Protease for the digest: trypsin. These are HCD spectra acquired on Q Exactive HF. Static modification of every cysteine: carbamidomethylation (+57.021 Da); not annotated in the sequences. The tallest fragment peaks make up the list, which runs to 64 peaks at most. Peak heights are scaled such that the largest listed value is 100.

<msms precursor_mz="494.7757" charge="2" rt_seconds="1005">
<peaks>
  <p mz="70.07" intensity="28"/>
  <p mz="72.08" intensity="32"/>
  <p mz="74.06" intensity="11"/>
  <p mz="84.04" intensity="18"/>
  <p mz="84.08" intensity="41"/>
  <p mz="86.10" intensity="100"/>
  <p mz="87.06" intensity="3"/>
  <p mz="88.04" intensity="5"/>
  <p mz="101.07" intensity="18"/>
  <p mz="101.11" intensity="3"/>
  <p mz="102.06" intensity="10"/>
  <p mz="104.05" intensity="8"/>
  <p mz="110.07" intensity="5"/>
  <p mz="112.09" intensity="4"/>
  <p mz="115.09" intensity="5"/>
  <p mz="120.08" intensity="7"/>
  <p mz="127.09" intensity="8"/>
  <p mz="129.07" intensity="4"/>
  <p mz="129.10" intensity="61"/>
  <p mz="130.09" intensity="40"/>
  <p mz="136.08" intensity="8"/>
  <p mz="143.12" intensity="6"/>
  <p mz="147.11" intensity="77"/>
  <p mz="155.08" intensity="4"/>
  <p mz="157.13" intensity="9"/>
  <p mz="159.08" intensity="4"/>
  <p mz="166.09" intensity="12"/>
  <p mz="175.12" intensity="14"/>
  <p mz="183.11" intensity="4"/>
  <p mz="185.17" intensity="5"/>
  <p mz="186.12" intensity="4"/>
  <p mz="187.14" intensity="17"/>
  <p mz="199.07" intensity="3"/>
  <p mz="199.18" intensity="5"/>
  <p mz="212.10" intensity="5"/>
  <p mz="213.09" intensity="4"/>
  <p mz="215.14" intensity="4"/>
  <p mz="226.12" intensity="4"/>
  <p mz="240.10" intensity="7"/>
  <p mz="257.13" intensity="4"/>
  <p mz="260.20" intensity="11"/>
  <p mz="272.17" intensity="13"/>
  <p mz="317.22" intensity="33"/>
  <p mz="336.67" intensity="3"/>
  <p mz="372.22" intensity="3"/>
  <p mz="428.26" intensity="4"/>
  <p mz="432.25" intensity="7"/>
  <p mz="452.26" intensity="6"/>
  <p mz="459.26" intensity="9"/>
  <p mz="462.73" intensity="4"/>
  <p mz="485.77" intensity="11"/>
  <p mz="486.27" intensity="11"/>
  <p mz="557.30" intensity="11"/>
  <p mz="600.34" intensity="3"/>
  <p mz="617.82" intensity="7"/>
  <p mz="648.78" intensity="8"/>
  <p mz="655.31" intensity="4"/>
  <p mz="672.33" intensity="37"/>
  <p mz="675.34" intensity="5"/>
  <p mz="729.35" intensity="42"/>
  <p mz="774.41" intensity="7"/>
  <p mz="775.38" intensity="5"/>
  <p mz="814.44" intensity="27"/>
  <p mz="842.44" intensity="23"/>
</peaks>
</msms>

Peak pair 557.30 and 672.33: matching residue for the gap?
The step is 115.03; aspartate (D) has residue mass 115.03 and matches it.

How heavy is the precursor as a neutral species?
It is 987.537 Da, since (m/z − 1.00728) × 2 gives that value.

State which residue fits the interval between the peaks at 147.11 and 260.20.
The difference is 113.09, which corresponds to leucine or isoleucine (L/I), residue mass 113.08.

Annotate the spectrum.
{"y1 +K": 147.11, "y2 +L": 260.20, "y3 +G": 317.22, "y4 +D": 432.25, "b4": 428.26, "b5 +E": 557.30, "b6 +D": 672.33, "b6^2": 336.67, "b7 +G": 729.35, "b8 +L": 842.44, "y1-18": 129.10, "y1-17": 130.09, "y8-18": 814.44, "b6-17": 655.31, "precursor-18^2": 485.77, "precursor-17^2": 486.27, "internal SA": 159.08, "Imm-E-18": 84.04, "Imm-K-17": 84.08, "Imm-L/I": 86.10, "Imm-D": 88.04, "Imm-K": 101.11, "Imm-E": 102.06, "Imm-R-17": 112.09}

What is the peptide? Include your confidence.
RISAEDGLK
Estimated confidence: 0.99

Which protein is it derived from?
Cyclin-dependent kinase 11A (CDK11A, Q9UQ88), residues 699 to 707 (other genes whose proteins hold it: 1).

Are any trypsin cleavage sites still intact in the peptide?
Cleavage did not occur after R1; the total is 1.